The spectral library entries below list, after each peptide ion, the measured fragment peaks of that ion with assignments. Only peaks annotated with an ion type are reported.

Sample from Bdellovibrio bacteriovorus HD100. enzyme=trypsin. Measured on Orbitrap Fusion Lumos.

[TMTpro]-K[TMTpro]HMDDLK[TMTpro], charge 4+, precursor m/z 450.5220
"247.075","50" = internal-MD
"292.197","137" = b2+++
"305.214","155" = cleaved tag
"362.101","49" = internal-MDD
"369.261","796" = b1++
"374.218","448" = b4+++
"412.561","698" = b5+++
"437.791","1000" = b2++
"560.824","109" = b4++
"564.403","224" = y2
"618.337","344" = b5++
"679.431","195" = y3
"794.461","151" = y4
Certainty: 0.99

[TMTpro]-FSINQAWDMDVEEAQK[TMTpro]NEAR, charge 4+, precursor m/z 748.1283
"159.091","391" = imm(W)
"243.108","158" = internal-NQ
"246.155","78" = y2
"302.113","70" = internal-WD
"305.214","93" = cleaved tag
"373.150","100" = internal-AWD
"452.282","174" = b1
"489.240","100" = y4
"521.304","234" = b2-H2O
"525.301","138" = y6++
"539.313","1000" = b2
"560.816","105" = y7++
"624.403","172" = a3
"625.343","210" = y8++
"634.385","131" = b3-H2O
"652.395","572" = b3
"689.865","344" = y9++
"739.400","382" = y10++
"766.439","442" = b4
"796.914","343" = y11++
"862.427","365" = y12++
"894.502","170" = b5
"919.944","828" = y13++
"948.508","134" = b6-NH3
"965.537","189" = b6
"1012.984","610" = y14++
"1048.500","170" = y15++
Certainty: 0.99

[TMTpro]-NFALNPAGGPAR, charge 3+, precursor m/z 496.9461
"120.081","133" = imm(F)
"141.102","82" = internal-PA-CO
"169.097","52" = internal-PA
"175.119","78" = y1
"212.103","43" = internal-NP
"228.134","49" = internal-LN
"283.140","72" = internal-NPA
"305.214","25" = cleaved tag
"313.174","217" = y7++
"326.181","107" = y3-NH3
"343.208","47" = y3
"383.204","45" = y4-NH3
"400.230","67" = y4
"419.257","448" = b1
"440.224","69" = y5-NH3
"451.230","28" = internal-PAGGPA
"457.251","474" = y5
"511.260","29" = y6-NH3
"528.288","442" = y6
"538.330","172" = a2
"566.325","870" = b2
"608.316","60" = y7-NH3
"609.368","132" = a3
"625.341","1000" = y7
"637.362","891" = b3
"722.359","26" = y8-NH3
"722.451","68" = a4
"739.383","151" = y8
"750.447","250" = b4
"836.495","20" = a5
"847.460","12" = b5-NH3
"852.466","57" = y9
"864.491","125" = b5
Certainty: 0.99